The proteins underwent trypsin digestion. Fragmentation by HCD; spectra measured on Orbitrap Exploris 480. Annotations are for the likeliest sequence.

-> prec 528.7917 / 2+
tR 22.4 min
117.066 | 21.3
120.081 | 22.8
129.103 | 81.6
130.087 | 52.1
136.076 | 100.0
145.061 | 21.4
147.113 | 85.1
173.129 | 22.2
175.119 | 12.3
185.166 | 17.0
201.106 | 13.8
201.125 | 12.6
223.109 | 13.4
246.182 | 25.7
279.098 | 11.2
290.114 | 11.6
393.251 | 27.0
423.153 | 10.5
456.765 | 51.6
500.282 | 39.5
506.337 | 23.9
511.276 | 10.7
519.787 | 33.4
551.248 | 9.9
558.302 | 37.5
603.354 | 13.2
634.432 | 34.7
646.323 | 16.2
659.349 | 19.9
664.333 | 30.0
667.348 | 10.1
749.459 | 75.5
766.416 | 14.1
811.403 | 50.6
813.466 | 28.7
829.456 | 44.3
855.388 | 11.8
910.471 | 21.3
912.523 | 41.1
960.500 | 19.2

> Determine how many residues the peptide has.
9 residues.

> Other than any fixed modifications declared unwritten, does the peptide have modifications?
Negative.

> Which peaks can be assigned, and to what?
ion	m/z
y1	147.113
y2	246.182
y3	393.251
y4	506.337
y5	634.432
y6	749.459
y7	912.523
y7++	456.765
y8++	500.282
b2	145.061
b4	423.153
b5	551.248
b6	664.333
b7	811.403
b8	910.471
y1-H2O	129.103
y1-NH3	130.087
b3-H2O	290.114
b6-H2O	646.323
a2	117.066
prec-H2O++	519.787
int. YD	279.098
Imm-F	120.081
Imm-Y	136.076

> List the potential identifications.
GSYDKLFVK - 0.99

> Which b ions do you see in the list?
b2, b4, b5, b6, b7 and b8.

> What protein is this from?
Glutamine ABC transporter, periplasmic glutamine-binding protein (glnH, Q72FV6, Nitratidesulfovibrio vulgaris), residues 232 to 240.

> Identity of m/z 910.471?
The peak at m/z 910.471 is b8: the first 8 residues (GSYDKLFV), charge 1+.

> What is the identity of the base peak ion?
Assignment for m/z 136.076: Imm-Y, i.e. the immonium ion of tyrosine.